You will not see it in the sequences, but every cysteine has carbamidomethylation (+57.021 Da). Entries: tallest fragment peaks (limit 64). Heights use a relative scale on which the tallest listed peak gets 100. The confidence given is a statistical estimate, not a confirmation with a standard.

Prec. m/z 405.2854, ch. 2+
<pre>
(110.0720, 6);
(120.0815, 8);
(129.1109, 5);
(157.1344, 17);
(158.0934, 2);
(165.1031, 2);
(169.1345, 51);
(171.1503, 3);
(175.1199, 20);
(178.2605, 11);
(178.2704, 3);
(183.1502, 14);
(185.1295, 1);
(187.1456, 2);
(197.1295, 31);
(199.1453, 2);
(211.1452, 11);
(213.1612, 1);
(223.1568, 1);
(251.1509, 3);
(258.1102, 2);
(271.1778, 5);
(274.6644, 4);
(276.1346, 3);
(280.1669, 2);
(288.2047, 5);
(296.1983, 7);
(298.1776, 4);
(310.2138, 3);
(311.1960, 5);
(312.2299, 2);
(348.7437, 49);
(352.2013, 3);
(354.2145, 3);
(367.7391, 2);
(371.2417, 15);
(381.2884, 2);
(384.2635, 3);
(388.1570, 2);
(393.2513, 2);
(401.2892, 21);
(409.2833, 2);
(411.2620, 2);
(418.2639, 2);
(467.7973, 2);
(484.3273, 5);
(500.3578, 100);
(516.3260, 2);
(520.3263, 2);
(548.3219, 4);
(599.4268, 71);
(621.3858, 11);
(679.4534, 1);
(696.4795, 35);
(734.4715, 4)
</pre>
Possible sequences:
#1 LPVVILR, 99%
Modified residues: none
Molecular formula: C39H72N10O8
Calculated monoisotopic mass: 808.5535 Da
Explained intensity: 76%
Bond coverage: 6 of 6
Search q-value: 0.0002
From protein: UDP-glucose 4-epimerase protein (RHE_CH03492, Q2K4I8)
Residues: 158-164
Organism: Rhizobium etli
Measured neutral mass: 808.556 Da
Residues the ladder does not order: none
Fragment assignments: 158.0934 is y1-NH3, 169.1345 is internal PV-CO, 171.1503 is internal VV-CO, 175.1199 is y1, 183.1502 is a2, 197.1295 is internal PV, 199.1453 is internal VV, 211.1452 is b2, 213.1612 is internal VI, 271.1778 is y2-NH3, 288.2047 is y2, 296.1983 is internal PVV, 310.2138 is b3, 312.2299 is internal VVI, 348.7437 is y6^2+, 381.2884 is a4, 384.2635 is y3-NH3, 401.2892 is y3, 409.2833 is b4, 500.3578 is y4, 599.4268 is y5, 679.4534 is y6-NH3, 696.4795 is y6
Likely interfering peptide: AIPVTIHIPVR (3+), giving 185.1295 is b2, 371.2417 is y3, 484.3273 is y4, 621.3858 is y5, 734.4715 is y6

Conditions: Origin (species): Rhizobium etli CFN 42. Digest: trypsin. Tandem mass spectra were obtained on LTQ by means of HCD fragmentation.